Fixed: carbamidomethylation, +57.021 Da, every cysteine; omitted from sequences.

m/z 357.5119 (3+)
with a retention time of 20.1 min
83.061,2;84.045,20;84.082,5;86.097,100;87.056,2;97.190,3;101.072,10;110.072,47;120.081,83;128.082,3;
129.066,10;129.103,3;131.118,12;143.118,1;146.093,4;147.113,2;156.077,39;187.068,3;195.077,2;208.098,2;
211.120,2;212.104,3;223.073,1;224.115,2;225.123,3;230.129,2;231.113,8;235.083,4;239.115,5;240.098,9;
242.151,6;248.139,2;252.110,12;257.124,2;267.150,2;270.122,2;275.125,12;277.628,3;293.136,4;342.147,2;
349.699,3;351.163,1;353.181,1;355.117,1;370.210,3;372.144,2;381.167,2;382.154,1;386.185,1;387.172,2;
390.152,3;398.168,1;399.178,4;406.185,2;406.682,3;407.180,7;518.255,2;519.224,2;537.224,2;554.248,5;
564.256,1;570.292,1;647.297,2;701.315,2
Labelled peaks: 156.077 y(1) +H, 293.136 y(2) +H, 407.180 y(3) +N, 554.248 y(4) +F, 277.628 y(4) 2+, 701.315 y(5) +F, 351.163 y(5) 2+, 242.151 b(2) +LQ, 370.210 b(3) +Q, 275.125 y(2)-H2O, 390.152 y(3)-NH3, 537.224 y(4)-NH3, 406.682 y(6)-NH3 2+, 225.123 b(2)-NH3, 353.181 b(3)-NH3, 224.115 internal NH-CO, 252.110 internal NH, 257.124 internal QQ, 399.178 internal FNH, 84.045 immonium Q-NH3, 86.097 immonium L/I, 87.056 immonium N, 101.072 immonium Q, 110.072 immonium H, 120.081 immonium F
ID: LQQFFNHH (almost certain)
Mods: none | Share of listed intensity explained: 76% | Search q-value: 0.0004 | Cleavage: one end was not made by the enzyme | Residues the ladder does not order: L1-Q2

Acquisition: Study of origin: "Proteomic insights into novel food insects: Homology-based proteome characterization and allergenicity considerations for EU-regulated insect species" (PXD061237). The sample: material: dried whole insect powder. Protease for the digest: trypsin. Measurements were performed with Q Exactive HF as the instrument.